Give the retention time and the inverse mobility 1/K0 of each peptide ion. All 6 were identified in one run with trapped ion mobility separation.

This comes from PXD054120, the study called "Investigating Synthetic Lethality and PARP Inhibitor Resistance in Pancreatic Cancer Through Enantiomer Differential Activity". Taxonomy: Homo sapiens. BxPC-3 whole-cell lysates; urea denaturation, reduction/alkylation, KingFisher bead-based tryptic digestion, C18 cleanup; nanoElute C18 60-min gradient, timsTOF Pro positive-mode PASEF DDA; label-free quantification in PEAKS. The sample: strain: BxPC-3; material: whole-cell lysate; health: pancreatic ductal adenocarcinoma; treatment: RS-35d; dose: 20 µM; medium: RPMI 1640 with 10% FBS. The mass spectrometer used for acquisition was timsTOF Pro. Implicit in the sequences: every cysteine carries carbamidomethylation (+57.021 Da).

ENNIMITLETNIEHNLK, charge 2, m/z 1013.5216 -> 1/K0 1.292, RT 49.3 min
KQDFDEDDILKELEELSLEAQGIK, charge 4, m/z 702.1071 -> 1/K0 0.924, RT 58.2 min
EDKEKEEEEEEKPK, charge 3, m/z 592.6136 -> 1/K0 0.850, RT 10.1 min
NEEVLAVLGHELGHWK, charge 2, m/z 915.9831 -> 1/K0 1.215, RT 43.1 min
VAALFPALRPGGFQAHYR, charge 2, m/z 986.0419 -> 1/K0 1.236, RT 36.2 min
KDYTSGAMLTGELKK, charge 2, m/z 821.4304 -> 1/K0 1.103, RT 23.7 min